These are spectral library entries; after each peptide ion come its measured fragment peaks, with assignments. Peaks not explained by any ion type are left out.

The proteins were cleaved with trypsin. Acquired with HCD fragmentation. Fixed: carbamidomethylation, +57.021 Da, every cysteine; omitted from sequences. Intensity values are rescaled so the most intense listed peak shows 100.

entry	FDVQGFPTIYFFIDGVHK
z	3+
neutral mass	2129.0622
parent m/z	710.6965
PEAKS
147.1128 = 41 y1+
235.1055 = 52 a2+
263.1025 = 89 b2+
266.1611 = 65 y2-H2O+
267.1483 = 13 y2-NH3+
284.1712 = 100 y2+
285.1555 = 15 VQG internal
294.1541 = 15 GVH internal
294.1831 = 24 PTI-H2O internal
312.1911 = 13 PTI internal
333.1552 = 24 QGF internal
362.1721 = 12 b3+
376.1898 = 10 FID internal
440.2616 = 58 y4+
555.2891 = 37 y5+
668.3761 = 36 y6+
694.3231 = 12 b6+
773.3660 = 34 b7-H2O+
815.4432 = 39 y7+
962.5183 = 31 y8+
1125.5773 = 27 y9+
1238.6558 = 11 y10+
Confidence in the match: 0.99